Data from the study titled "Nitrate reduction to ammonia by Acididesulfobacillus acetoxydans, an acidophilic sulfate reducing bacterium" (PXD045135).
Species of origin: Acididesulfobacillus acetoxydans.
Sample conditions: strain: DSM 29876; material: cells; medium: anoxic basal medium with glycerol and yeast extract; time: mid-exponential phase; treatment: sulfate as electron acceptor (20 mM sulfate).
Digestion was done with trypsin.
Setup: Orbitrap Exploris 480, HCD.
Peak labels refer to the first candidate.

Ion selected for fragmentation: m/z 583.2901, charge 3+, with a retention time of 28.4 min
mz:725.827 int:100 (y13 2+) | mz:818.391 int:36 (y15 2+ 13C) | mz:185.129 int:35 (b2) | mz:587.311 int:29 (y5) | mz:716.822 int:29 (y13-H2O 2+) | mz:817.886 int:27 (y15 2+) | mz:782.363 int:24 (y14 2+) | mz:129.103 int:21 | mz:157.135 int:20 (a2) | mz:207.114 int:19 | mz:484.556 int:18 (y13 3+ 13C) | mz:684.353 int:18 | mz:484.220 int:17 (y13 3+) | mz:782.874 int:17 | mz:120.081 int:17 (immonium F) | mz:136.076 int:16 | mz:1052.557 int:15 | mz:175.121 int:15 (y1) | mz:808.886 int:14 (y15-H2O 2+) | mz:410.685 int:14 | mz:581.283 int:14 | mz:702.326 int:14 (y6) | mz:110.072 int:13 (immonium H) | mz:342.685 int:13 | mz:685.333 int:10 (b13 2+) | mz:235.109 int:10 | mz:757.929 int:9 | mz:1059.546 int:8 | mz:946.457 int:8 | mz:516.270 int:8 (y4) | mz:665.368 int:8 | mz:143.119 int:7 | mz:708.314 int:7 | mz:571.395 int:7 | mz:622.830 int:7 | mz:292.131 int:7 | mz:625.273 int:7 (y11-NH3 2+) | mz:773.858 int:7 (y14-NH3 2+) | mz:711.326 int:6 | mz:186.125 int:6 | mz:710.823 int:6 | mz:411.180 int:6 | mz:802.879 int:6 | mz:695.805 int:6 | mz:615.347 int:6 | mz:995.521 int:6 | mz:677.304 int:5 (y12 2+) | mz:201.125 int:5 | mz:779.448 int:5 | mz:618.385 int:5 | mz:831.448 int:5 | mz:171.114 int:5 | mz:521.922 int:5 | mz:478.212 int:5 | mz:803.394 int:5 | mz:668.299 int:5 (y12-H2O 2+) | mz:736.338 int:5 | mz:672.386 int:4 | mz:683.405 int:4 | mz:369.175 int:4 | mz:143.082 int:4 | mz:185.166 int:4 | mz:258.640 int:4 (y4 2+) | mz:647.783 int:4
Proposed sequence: IAIPSNGELLDAHFGR + a calcium ion in place of two protons (+37.947 Da) (site open)
Conf.: high
Protein: Dinitrogenase iron-molybdenum cofactor (DEACI_1028, A0A8S0Y279)